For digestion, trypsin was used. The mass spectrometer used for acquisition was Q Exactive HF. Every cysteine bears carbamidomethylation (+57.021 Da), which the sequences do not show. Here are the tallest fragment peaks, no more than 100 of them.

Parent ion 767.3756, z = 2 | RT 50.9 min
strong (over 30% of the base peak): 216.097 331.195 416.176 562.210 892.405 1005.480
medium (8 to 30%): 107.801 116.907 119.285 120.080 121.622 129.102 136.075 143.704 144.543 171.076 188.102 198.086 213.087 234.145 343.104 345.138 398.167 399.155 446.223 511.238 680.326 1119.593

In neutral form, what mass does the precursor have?
Multiplying (m/z − 1.00728) by 2 gives a neutral mass of 1532.737 Da.

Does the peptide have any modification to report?
No, none to report.

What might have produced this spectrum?
1. NTEAIIPDAYDPSK, 0.99

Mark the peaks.
892.405 [y8]; 216.097 [b2]; 416.176 [b4]; 331.195 [y3]; 562.210 [internal PDAYD]; 1005.480 [y9]; 345.138 [b3]; 129.102 [y1-H2O]; 446.223 [y4]; 213.087 [internal PD]; 398.167 [b4-H2O]; 136.075 [Y immonium]; 680.326 [y6]; 399.155 [b4-NH3]; 188.102 [a2]; 234.145 [y2]; 198.086 [b2-H2O]

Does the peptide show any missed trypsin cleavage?
Zero.

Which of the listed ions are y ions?
y2, y3, y4, y6, y8 and y9.

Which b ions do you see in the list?
b2, b3 and b4.